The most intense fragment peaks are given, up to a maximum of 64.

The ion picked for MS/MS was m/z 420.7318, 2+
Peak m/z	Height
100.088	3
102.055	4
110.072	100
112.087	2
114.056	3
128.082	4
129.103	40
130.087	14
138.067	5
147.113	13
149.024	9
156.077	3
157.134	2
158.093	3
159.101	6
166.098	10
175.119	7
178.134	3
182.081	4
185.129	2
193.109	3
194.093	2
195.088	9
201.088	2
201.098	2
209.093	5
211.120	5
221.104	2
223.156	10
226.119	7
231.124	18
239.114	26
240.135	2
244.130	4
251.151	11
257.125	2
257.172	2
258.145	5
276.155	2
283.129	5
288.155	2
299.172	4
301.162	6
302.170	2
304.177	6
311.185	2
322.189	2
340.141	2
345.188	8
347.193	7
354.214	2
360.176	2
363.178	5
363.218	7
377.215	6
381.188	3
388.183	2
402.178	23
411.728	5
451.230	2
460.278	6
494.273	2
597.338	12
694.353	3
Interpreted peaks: [(102.055, "Imm-E"), (110.072, "Imm-H"), (129.103, "y1-H2O+"), (130.087, "y1-NH3+"), (147.113, "y1+"), (157.134, "internal-LA-CO"), (185.129, "internal-LA"), (201.088, "internal-AE"), (223.156, "internal-HL-CO"), (226.119, "b2-H2O+"), (244.130, "b2+"), (251.151, "internal-HL"), (258.145, "y2-H2O+"), (276.155, "y2+"), (299.172, "y5++"), (322.189, "internal-HLA"), (347.193, "y3+"), (354.214, "y6-H2O++"), (363.178, "b3-H2O+"), (363.218, "y6++"), (381.188, "b3+"), (411.728, "prec-H2O++"), (451.230, "internal-HLAE"), (460.278, "y4+"), (494.273, "b4+"), (597.338, "y5+"), (694.353, "b6+")]
Likeliest peptide: DKHLAEK [confident, 99%]
Modifications: none | Molecular formula: C36H61N11O12 | Precursor mass error: -1.3 ppm | Backbone bonds with an ion: 6 of 6 | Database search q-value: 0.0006

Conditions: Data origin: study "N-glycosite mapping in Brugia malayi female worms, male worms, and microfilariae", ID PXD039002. Sample: Brugia malayi. Digestion protease: trypsin. The instrument in this experiment was Q Exactive.